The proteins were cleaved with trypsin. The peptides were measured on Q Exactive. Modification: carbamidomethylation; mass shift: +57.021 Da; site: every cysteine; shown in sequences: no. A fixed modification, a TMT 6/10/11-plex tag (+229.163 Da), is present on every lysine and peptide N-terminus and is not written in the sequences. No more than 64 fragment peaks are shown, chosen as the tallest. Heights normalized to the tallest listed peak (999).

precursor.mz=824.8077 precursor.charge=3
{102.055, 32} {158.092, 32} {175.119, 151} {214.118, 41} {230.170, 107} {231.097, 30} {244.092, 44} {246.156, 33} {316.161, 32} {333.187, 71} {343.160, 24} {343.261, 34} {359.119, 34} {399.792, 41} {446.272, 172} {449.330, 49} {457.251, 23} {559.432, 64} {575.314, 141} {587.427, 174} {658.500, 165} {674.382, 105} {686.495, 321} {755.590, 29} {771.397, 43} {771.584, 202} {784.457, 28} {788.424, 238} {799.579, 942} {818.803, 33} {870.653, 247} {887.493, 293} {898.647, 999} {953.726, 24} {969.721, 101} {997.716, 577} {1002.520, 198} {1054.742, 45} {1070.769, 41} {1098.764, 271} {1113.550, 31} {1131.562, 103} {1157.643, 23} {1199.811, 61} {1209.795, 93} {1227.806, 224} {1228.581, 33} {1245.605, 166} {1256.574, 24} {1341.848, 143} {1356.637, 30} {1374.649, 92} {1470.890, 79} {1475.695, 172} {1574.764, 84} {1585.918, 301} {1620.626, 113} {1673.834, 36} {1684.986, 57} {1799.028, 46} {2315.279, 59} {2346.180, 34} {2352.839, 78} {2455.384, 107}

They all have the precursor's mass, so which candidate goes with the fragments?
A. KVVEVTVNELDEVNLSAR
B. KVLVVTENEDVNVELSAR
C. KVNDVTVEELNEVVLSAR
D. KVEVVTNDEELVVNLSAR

The answer is B, KVLVVTENEDVNVELSAR.

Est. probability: 99%
Ions assigned: 898.647 b4+; 799.579 b3+; 997.716 b5+; 686.495 b2+; 1585.918 b10+; 887.493 y8+; 1098.764 b6+; 870.653 a4+; 788.424 y7+; 1227.806 b7+; 771.584 a3+; 1002.520 y9+; 587.427 b1+; 446.272 y4+; 1475.695 y13+; 1245.605 y11+; 658.500 a2+; 175.119 y1+; 1341.848 b8+; 575.314 y5+; 230.170 tag ion; 674.382 y6+; 1131.562 y10+; 969.721 a5+; 1209.795 b7-H2O+; 1374.649 y12+; 1574.764 y14+; 1470.890 b9+; 333.187 y3+; 559.432 a1+; 1199.811 a7+; 1684.986 b11+; 1799.028 b12+; 244.092 internal EN; 771.397 y7-NH3+; 1070.769 a6+; 214.118 internal VN; 1673.834 y15+; 359.119 internal NED; 246.156 y2+; 1228.581 y11-NH3+; 818.803 p-H2O+++; 316.161 y3-NH3+; 102.055 imm. E; 158.092 y1-NH3+; 1113.550 y10-H2O+; 1356.637 y12-H2O+; 231.097 internal TE; 784.457 b10-H2O++; 343.160 internal NVE